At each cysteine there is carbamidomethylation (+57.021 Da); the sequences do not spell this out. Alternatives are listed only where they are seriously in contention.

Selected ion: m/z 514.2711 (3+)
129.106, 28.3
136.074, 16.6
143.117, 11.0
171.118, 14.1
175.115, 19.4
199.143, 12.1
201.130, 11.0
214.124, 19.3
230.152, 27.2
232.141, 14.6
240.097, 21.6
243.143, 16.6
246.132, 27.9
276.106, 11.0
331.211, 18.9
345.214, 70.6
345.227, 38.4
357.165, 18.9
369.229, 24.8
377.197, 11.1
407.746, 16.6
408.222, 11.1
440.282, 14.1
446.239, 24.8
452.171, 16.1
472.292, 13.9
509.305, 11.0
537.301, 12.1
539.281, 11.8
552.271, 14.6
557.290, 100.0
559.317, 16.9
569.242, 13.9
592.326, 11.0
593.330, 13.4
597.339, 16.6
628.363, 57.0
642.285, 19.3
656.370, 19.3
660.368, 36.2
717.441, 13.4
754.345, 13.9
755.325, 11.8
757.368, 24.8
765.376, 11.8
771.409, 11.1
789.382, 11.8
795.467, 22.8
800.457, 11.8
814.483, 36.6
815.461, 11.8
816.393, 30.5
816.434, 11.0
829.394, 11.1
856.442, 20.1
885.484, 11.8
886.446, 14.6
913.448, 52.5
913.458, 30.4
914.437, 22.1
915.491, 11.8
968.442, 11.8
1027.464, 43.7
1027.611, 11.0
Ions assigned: {"345.214": "y3", "557.290": "y5", "656.370": "y6", "816.393": "y7", "913.448": "y8", "230.152": "b2", "440.282": "b4", "628.363": "b6", "539.281": "y5-H2O", "509.305": "b5-H2O", "569.242": "int. PCVPD"}
Assignment: TKLPSTPCVPDPTK - confident
Modified residues: only the fixed ones; Elemental formula: C67H113N17O22S; Calculated mass: 1539.7967 Da; Mass error: -3.4 ppm; Cleavages seen: 7 of 13; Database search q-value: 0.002; Source protein: Axonemal dynein light intermediate polypeptide 1 (DNALI1, A0A6D2XDM7); Location: 72-85; Neutral mass: 1539.791 Da; Residues whose order the peaks leave open: T1-K2, L3-P4, S5-T6, P10-D11, P12-K14

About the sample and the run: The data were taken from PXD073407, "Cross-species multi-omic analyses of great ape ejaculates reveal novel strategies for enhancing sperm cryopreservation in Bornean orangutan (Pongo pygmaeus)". Species listed for the study: Pan troglodytes and Pongo pygmaeus. Conditions of this sample: material: sperm cells. Proteins were digested with trypsin. The experiment used Orbitrap Fusion as its mass spectrometer.